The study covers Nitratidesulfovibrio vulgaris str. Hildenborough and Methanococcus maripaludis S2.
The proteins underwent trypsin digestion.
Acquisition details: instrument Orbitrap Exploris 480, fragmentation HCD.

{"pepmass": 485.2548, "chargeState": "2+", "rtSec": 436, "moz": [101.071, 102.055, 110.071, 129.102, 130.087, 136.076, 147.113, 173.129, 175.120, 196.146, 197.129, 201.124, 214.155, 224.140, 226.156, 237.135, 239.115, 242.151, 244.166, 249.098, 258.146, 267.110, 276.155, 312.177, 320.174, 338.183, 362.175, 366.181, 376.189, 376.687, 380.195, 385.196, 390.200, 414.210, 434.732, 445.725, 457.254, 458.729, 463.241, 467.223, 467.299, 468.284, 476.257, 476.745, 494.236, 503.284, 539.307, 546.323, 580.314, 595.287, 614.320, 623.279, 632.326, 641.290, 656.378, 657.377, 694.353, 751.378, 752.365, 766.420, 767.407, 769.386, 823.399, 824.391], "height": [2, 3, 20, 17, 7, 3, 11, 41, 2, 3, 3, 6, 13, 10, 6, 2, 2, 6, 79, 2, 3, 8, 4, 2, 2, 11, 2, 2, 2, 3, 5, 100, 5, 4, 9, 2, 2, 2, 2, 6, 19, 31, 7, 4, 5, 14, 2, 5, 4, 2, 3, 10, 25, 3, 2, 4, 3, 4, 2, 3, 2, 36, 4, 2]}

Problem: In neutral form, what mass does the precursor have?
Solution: Evaluating 2 × (m/z − 1.00728) gives 968.495 Da.

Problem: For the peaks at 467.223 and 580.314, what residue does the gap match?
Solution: The match is leucine or isoleucine (L/I): gap 113.091, residue mass 113.084.

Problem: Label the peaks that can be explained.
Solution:
- y1, 147.113
- y2, 276.155
- y3, 390.200
- y4, 503.284
- y5, 632.326
- y6, 769.386
- y6 2+, 385.196
- y7 2+, 434.732
- b2, 201.124
- b3, 338.183
- b4, 467.223
- b5, 580.314
- b6, 694.353
- b7, 823.399
- y1-H2O, 129.102
- y1-NH3, 130.087
- y2-H2O, 258.146
- y5-H2O, 614.320
- y6-H2O, 751.378
- y6-NH3, 752.365
- y6-H2O 2+, 376.189
- y6-NH3 2+, 376.687
- b3-H2O, 320.174
- a2, 173.129
- p-NH3 2+, 476.745
- internal VH, 237.135
- internal HE-CO, 239.115
- internal HE-H2O, 249.098
- internal HE, 267.110
- internal VHE, 366.181
- internal HEI, 380.195
- internal HEIN, 494.236
- immonium E, 102.055
- immonium H, 110.071

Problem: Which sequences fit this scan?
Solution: TVHEINEK, probability 99%